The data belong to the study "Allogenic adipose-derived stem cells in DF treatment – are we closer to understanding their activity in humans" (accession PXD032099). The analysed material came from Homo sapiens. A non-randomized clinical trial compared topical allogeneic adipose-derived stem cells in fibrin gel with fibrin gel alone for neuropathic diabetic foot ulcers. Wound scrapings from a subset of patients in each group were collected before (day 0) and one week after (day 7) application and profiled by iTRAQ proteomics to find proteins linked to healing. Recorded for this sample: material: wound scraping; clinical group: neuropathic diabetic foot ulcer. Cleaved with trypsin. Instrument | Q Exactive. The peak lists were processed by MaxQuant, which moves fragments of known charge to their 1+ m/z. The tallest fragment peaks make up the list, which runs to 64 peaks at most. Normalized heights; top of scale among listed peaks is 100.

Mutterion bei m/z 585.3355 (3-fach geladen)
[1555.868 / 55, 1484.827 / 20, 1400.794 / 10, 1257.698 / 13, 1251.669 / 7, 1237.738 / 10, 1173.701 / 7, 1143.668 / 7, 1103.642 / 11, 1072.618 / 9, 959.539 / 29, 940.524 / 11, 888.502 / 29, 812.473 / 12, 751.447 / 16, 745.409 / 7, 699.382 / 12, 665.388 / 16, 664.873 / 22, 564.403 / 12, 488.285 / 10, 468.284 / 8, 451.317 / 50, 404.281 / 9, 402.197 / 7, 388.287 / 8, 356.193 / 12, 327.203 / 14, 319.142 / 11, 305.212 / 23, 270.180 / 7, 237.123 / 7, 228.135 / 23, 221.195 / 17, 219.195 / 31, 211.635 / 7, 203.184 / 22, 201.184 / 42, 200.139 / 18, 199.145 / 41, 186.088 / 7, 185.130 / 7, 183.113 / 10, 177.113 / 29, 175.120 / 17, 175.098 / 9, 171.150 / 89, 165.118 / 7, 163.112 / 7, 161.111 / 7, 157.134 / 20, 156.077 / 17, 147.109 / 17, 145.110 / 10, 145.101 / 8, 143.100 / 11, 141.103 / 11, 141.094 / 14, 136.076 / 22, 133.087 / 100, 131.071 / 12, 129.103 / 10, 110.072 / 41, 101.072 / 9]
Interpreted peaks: 156.077 (y1 +H) | 319.142 (y2 +Y) | 751.447 (y3 +K(+304.21)) | 888.502 (y4 +H) | 959.539 (y5 +A) | 1072.618 (y6 +L) | 1143.668 (y7 +A) | 1257.698 (y8 +N) | 664.873 (y9^2 +A) | 1484.827 (y11 +GV) | 1555.868 (y12 +A) | 199.145 (b2 +VV) | 270.180 (b3 +A) | 327.203 (b4 +G) | 171.150 (a2) | 228.135 (internal-VAG) | 356.193 (internal-VANA) | 110.072 (immonium H) | 136.076 (immonium Y) | 305.212 (tag ion)
Ranked matches:
* VVAGVANALAHK(+304.21)YH (confidence 0.99)
Chemical formula: C73[13C]7H128N23[15N]O20; Error: -5.4 ppm; Intensity explained: 43%; Cleavages seen: 12 of 13; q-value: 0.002; Measured neutral mass: 1752.985 Da; Order taken from the database: none